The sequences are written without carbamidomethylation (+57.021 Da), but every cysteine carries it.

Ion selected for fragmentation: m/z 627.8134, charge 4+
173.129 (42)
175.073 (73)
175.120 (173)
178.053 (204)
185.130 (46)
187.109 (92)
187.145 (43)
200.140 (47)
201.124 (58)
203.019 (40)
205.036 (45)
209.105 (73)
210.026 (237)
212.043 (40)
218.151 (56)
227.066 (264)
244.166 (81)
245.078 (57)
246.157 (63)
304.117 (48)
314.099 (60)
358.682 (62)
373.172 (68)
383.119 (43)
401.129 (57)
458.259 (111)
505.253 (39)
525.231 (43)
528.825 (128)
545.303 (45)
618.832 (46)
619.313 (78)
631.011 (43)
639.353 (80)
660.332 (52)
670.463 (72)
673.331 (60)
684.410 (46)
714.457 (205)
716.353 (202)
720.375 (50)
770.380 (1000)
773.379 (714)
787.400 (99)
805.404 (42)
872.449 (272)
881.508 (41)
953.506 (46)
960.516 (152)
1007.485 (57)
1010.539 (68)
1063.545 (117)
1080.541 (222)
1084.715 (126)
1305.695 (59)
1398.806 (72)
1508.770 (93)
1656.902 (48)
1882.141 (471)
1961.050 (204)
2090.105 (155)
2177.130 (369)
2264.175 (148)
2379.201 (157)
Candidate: (+42.01)-SDSSEATVKRPLDAHVGPSENAAK (99%)
Modifications: acetylation on the N-terminus; Formula: C104H170N32O40; Monoisotopic mass: 2507.2252 Da; Mass error: -0.3 ppm; Intensity explained: 40%; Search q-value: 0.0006; Species: Saccharomyces cerevisiae; Neutral mass: 2507.224 Da
Fragment ions:
173.129 (42) = ?
175.073 (73) = ?
175.120 (173) = ?
178.053 (204) = ?
185.130 (46) = ?
187.109 (92) = ?
187.145 (43) = ?
200.140 (47) = y2-H2O
201.124 (58) = y2-NH3
203.019 (40) = ?
205.036 (45) = ?
209.105 (73) = ?
210.026 (237) = ?
212.043 (40) = ?
218.151 (56) = y2
227.066 (264) = b2-H2O
244.166 (81) = ?
245.078 (57) = b2
246.157 (63) = ?
304.117 (48) = a3
314.099 (60) = b3-H2O
358.682 (62) = y7(2+)
373.172 (68) = ?
383.119 (43) = ?
401.129 (57) = b4-H2O
458.259 (111) = ?
505.253 (39) = y10(2+)
525.231 (43) = ?
528.825 (128) = ?
545.303 (45) = ?
618.832 (46) = ?
619.313 (78) = y6
631.011 (43) = ?
639.353 (80) = ?
660.332 (52) = ?
670.463 (72) = ?
673.331 (60) = ?
684.410 (46) = ?
714.457 (205) = ?
716.353 (202) = y7
720.375 (50) = ?
770.380 (1000) = ?
773.379 (714) = y8
787.400 (99) = ?
805.404 (42) = ?
872.449 (272) = y9
881.508 (41) = ?
953.506 (46) = ?
960.516 (152) = ?
1007.485 (57) = ?
1010.539 (68) = ?
1063.545 (117) = ?
1080.541 (222) = y11
1084.715 (126) = ?
1305.695 (59) = ?
1398.806 (72) = ?
1508.770 (93) = ?
1656.902 (48) = ?
1882.141 (471) = ?
1961.050 (204) = y19
2090.105 (155) = y20
2177.130 (369) = y21
2264.175 (148) = y22
2379.201 (157) = y23

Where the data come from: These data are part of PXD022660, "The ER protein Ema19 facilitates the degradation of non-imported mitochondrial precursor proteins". Organisms in this study: Chlamydomonas reinhardtii and Saccharomyces cerevisiae. Yeast grown in full glucose medium, glass-bead lysis, GFP-Trap pull-down, on-bead trypsin digest, C18 stage tips; 30 cm C18 column, 90 min gradient, Q Exactive HF, data-dependent top15 HCD. Proteins were cut into peptides with trypsin. Analysis was carried out on Q Exactive HF. The software merged each recognised isotope cluster into one peak at charge 1.